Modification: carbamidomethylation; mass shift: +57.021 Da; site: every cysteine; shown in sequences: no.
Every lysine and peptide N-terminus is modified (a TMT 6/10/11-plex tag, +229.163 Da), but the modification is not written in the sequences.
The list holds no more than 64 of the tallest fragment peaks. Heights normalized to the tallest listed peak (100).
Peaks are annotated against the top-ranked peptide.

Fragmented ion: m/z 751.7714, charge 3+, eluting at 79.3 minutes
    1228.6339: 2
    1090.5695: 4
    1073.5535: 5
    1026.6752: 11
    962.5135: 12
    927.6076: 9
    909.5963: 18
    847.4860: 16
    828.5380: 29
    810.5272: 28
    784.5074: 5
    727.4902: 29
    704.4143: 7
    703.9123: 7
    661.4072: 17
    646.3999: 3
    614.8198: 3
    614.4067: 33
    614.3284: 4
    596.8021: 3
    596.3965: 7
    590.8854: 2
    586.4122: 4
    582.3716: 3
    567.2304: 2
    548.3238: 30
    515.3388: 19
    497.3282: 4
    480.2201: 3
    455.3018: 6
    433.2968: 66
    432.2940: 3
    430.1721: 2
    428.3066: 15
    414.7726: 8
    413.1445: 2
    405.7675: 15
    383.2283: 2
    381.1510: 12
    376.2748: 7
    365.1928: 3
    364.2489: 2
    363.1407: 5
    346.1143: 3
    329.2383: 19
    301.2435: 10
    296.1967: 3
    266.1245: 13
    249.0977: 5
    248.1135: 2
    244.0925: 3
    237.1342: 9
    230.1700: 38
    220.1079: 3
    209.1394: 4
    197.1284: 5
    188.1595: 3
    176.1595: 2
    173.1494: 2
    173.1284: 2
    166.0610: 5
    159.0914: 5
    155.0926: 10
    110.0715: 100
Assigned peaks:
376.27 y1 +K
433.30 y2 +G
548.32 y3 +N[+0.9840]
661.41 y4 +L
847.49 y5 +W
962.51 y6 +D
1090.57 y7 +Q
329.24 b1 +V
428.31 b2 +V
515.34 b3 +S
614.41 b4 +V
727.49 b5 +L
828.54 b6 +T
927.61 b7 +V
1026.68 b8 +V
582.37 b9²⁺ +H
646.40 b10²⁺ +Q
703.91 b11²⁺ +D
1073.55 y7-NH3
497.33 b3-H2O
596.40 b4-H2O
810.53 b6-H2O
909.60 b7-H2O
301.24 a1
586.41 a4
209.14 internal-VH-CO
237.13 internal-VH
244.09 internal-QD
266.12 internal-HQ
365.19 internal-VHQ
381.15 internal-HQD
430.17 internal-QDW
480.22 internal-VHQD
567.23 internal-HQDW
110.07 imm. H
159.09 imm. W
230.17 cleaved tag
704.41 b11²⁺ 13C
Best candidate: VVSVLTVVHQDWLN[+0.9840]GK - very high
Modified residues: deamidation on N14
Chemical formula: C98[13C]8H171N23[15N]2O28
Error: -0.5 ppm
Matched intensity: 85%
Backbone bonds with an ion: 15 of 15
Organism: Homo sapiens
Measured neutral mass: 2252.292 Da

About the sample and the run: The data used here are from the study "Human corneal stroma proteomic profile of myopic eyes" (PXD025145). Sample: Homo sapiens. The sample: run type: fraction series; material: corneal stroma tissue (surgical lenticule); clinical group: myopia; tmt channels: low myopia (3 pools) and high myopia (3 pools); fraction: fraction 14. Protein digestion was performed with trypsin. Instrument: Q Exactive; fragmentation: HCD.